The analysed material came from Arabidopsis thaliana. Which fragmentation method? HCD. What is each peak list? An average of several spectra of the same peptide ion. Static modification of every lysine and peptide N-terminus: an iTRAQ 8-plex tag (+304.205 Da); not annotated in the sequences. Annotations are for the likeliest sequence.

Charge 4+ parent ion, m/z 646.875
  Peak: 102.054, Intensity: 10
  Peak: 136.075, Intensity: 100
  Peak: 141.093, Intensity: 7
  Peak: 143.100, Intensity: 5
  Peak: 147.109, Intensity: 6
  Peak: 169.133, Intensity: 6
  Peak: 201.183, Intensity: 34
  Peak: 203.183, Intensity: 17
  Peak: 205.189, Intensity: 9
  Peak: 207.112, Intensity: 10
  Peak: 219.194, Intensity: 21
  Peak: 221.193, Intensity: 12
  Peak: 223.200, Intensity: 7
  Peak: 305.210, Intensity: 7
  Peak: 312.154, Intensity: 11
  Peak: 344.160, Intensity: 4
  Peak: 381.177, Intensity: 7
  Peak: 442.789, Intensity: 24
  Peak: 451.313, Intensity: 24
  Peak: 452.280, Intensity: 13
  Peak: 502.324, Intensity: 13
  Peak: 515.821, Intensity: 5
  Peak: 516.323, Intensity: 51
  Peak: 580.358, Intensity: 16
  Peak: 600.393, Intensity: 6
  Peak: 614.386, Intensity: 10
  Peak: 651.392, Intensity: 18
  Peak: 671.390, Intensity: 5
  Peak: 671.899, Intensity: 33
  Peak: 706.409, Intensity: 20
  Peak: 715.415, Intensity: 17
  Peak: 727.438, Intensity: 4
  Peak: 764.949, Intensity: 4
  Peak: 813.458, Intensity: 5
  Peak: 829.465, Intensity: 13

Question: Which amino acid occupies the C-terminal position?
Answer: Lysine [K].

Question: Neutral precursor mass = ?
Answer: 2583.471 Da; that is (m/z − 1.00728) times 4.

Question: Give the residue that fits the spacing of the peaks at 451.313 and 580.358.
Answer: The residue mass of glutamate (E) is 129.043, which matches the gap of 129.045.

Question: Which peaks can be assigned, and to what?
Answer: 451.313 -> y1 +K | 580.358 -> y2 +E | 651.392 -> y3 +A | 452.280 -> b1 +F | 442.789 -> b2 2+ +K | 516.323 -> b3 2+ +F | 614.386 -> b5 2+ +PV | 671.899 -> b6 2+ +D | 715.415 -> b7 2+ +S | 764.949 -> b8 2+ +V | 829.465 -> b9 2+ +E | 706.409 -> b7-H2O 2+ | 312.154 -> int PVD | 102.054 -> Imm-E | 136.075 -> Imm-Y | 305.210 -> whole tag

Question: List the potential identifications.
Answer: FKFPVDSVELYAEK
Match probability: 99%
Next best: nothing close

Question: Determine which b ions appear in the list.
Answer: b1, b2, b3, b5, b6, b7, b8 and b9.

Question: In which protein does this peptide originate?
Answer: Small ribosomal subunit protein uS3z (RPS3A, Q9SIP7), residues 77 to 90; number of other genes with the same peptide: 1.